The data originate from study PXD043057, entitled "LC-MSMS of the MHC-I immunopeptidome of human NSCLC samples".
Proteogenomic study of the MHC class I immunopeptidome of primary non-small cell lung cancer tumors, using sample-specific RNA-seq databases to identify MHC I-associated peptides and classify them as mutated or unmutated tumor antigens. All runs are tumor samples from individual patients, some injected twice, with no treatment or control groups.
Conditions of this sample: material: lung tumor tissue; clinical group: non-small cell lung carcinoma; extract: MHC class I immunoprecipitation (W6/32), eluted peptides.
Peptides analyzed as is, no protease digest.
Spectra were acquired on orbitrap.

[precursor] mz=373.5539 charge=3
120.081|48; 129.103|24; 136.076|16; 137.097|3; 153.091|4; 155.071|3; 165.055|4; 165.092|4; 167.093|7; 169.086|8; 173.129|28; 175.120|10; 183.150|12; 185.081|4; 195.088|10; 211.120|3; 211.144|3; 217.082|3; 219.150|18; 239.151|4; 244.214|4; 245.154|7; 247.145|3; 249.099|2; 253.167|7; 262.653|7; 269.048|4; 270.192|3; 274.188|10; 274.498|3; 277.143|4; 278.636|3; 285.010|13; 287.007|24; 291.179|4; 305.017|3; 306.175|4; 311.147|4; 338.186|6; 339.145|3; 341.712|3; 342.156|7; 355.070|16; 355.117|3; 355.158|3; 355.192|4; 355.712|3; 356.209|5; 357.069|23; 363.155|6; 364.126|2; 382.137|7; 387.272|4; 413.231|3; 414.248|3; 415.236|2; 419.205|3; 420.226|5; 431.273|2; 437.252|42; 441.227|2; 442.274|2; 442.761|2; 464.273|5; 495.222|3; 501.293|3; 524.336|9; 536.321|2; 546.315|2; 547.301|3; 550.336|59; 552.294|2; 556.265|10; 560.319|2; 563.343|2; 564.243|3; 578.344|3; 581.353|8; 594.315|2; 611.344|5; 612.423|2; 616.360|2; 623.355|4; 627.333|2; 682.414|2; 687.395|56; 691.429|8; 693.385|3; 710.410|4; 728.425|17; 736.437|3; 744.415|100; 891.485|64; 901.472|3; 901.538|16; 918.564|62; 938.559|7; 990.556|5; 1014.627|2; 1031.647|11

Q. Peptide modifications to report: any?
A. No modification to report.

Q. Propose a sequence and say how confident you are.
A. KVFGHIRVY - very strong

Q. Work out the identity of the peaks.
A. F immonium at 120.081, Y immonium at 136.076, int GH-CO at 167.093, int GH at 195.088, b2-NH3+ at 211.144, int VF-CO at 219.150, int VF at 247.145, int IR at 270.192, int FGH at 342.156, b4-H2O+ at 414.248, b4-NH3+ at 415.236, y3-NH3+ at 420.226, y3+ at 437.252, int VFGH at 441.227, int GHIR at 464.273, y4+ at 550.336, b5-NH3+ at 552.294, y5+ at 687.395, y6+ at 744.415, y7+ at 891.485, y8+ at 990.556

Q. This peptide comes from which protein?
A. Zinc finger protein 438 (ZNF438, Q7Z4V0), residues 574 to 582.

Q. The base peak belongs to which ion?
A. The peak at m/z 744.415 is assigned to y6+, which represents the last 6 residues (GHIRVY), charge 1+.

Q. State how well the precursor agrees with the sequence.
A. The expected m/z is 373.5538, making the error +0.2 ppm.

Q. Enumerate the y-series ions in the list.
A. y3, y4, y5, y6, y7 and y8.